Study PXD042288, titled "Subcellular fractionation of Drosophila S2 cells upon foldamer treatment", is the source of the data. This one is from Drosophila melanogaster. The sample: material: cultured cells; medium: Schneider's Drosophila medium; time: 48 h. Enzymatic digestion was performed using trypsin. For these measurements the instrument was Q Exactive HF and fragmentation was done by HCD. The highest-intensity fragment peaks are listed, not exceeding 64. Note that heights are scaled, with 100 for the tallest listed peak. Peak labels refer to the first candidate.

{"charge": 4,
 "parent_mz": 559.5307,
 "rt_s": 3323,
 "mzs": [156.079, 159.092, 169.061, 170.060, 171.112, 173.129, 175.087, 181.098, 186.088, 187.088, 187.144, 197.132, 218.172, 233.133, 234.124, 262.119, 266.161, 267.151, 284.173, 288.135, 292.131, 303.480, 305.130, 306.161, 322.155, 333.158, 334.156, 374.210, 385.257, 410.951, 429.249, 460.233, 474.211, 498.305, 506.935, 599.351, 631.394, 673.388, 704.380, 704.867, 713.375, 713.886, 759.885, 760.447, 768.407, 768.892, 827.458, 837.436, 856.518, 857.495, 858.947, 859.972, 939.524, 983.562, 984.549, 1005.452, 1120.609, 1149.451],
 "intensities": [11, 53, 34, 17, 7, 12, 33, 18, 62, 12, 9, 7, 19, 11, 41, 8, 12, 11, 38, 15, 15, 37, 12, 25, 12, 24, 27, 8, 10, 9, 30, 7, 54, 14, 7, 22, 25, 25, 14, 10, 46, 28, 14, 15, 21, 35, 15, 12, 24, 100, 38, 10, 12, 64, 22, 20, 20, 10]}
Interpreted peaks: 284.173 [y2] | 498.305 [y4] | 599.351 [y5] | 827.458 [y7] | 983.562 [y9] | 1120.609 [y10] | 374.210 [y10 3+] | 713.375 [y13 2+] | 858.947 [y15 2+] | 186.088 [b2] | 333.158 [b3] | 266.161 [y2-H2O] | 704.380 [y13-H2O 2+] | 704.867 [y13-NH3 2+] | 768.407 [y14-H2O 2+] | 768.892 [y14-NH3 2+] | 169.061 [b2-NH3] | 159.092 [imm. W]
Best hit: ANFWYQSAFHGVDLTTLHK, probability 99%
Mods: none | Elemental formula: C105H147N27O28 | Monoisotopic mass: 2234.0909 Da | Cleavages seen: 10 of 18 | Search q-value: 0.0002